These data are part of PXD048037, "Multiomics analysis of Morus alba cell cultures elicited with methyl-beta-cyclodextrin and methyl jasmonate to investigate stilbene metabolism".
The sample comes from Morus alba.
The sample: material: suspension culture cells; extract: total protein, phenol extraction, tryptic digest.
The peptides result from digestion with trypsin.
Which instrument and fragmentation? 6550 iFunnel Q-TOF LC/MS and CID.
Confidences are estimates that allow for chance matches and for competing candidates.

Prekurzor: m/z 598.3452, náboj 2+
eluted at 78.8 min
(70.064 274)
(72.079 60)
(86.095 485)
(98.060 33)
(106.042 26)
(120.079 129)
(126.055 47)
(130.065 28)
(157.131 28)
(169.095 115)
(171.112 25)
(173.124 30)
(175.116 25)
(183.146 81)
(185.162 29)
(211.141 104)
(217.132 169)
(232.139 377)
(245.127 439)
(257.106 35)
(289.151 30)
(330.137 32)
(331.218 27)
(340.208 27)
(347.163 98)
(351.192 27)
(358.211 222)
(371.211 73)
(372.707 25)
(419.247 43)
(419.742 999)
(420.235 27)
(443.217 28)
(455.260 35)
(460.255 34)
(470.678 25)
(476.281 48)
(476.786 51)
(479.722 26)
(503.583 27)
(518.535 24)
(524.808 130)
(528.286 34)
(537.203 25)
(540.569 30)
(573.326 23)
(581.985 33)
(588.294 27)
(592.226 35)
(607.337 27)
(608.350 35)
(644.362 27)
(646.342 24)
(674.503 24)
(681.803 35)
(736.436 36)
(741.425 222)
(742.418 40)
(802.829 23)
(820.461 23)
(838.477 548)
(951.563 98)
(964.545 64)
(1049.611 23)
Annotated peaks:
y1 +R 175.116
y2 +G 232.139
y3 +N(+0.98) 347.163
y4 +I 460.255
y5 +I 573.326
y6 +A 644.362
y7 +P 741.425
y7^2 371.211
y8 +P 838.477
y8^2 419.742
y9 +L 951.563
y9^2 476.281
y10^2 +P 524.808
b2 +FP 245.127
b3 +L 358.211
b4 +P 455.260
b7 +PAI 736.436
b9 +IN(+0.98) 964.545
y3-NH3 330.137
y4-NH3 443.217
b3-H2O 340.208
a2 217.132
int(PA) 169.095
int(PPAIIN(+0.98)) 607.337
immonium P 70.064
immonium L/I 86.095
immonium F 120.079
y9^2 isotope 476.786
Sequence: FPLPPAIIN(+0.98)GR
Certainty: secure
Modifications: deamidation on N9
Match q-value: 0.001